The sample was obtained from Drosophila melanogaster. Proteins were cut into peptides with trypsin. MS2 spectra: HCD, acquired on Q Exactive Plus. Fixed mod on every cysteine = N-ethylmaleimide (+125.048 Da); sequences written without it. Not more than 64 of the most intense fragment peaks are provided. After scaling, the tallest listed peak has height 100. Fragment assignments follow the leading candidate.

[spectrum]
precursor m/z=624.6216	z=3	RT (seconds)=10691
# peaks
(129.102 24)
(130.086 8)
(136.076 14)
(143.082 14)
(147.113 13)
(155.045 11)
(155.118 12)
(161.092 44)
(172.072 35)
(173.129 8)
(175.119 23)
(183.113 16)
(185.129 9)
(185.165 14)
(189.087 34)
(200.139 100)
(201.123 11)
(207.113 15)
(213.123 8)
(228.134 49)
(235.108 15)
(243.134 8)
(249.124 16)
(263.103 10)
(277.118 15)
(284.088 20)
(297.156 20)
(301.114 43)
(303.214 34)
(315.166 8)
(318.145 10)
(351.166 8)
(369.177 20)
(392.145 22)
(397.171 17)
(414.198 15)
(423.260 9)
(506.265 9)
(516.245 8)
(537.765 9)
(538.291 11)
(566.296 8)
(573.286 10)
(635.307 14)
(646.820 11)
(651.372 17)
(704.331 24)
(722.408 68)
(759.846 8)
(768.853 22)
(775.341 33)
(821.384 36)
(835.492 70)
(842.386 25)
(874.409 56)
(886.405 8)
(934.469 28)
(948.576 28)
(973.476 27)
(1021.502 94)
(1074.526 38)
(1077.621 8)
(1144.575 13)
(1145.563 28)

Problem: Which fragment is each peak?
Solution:
161.092  a2
175.119  y1
189.087  b2
303.214  y2
318.145  b3-H2O
392.145  int. FED
537.765  y8(2+)
573.286  y9(2+)
646.820  y10(2+)
704.331  y11(2+)
759.846  y12-H2O(2+)
768.853  y12(2+)
775.341  y5
842.386  y13(2+)
874.409  y6
973.476  y7
1074.526  y8
1145.563  y9

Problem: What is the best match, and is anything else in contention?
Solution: TSFEDFATVVCEDKR - 0.99
Further peaks fit a co-eluting peptide: NLSLWEEMVK [z=2] - y1 147.113, b2 228.134, b3 315.166, y4 506.265, y5 635.307, y6 821.384, y7 934.469, y8 1021.502